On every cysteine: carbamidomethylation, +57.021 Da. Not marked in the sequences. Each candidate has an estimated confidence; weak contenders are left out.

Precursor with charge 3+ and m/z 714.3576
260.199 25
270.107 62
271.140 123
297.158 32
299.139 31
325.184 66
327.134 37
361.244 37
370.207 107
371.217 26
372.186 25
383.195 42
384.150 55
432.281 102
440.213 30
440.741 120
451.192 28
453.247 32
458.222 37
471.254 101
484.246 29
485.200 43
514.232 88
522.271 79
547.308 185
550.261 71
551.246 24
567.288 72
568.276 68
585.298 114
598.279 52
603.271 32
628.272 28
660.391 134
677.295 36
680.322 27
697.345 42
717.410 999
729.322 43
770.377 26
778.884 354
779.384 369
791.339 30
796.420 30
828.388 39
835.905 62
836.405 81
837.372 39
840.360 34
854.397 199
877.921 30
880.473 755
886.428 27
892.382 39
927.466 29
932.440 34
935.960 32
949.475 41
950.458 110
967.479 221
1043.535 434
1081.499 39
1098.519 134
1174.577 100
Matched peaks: 260.199 y2; 270.107 PGD internal; 271.140 b3; 299.139 YY-CO internal; 327.134 YY internal; 361.244 y3; 370.207 b4; 384.150 NPGD internal; 432.281 y4; 440.741 y8 2+; 453.247 b5-H2O; 471.254 b5; 514.232 PGDLM internal; 522.271 y9 2+; 547.308 y5; 567.288 b6-H2O; 568.276 b6-NH3; 585.298 b6; 660.391 y6; 677.295 PGDLMY internal; 717.410 y7; 770.377 y14-NH3 2+; 778.884 y14 2+; 779.384 y14 2+ iso1; 835.905 y15 2+; 836.405 y15 2+ iso1; 837.372 b9-NH3; 854.397 b9; 877.921 y16-NH3 2+; 880.473 y8; 886.428 y16 2+; 935.960 y17 2+; 949.475 b10-H2O; 950.458 b10-NH3; 967.479 b10; 1043.535 y9; 1081.499 b11-NH3; 1098.519 b11; 1174.577 y10
Putative peptide: GNVVTNPGDLMYYGIDATIK
Probability correct: 0.99
Mods: none; Chemical formula: C95H149N23O31S; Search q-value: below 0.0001; Neutral mass: 2140.051 Da; Order not fixed by the main ion series: G1-V3, P7-D9, I19-K20

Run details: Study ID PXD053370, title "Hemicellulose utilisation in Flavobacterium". The sample is from Flavobacterium sp. F52. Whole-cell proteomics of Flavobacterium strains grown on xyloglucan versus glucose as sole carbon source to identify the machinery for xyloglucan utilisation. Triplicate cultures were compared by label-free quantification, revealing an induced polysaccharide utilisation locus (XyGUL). Conditions of this sample: material: whole cells; medium: minimal A medium with glucose. Enzymatic digestion was performed using trypsin. MS/MS acquired on Orbitrap Fusion.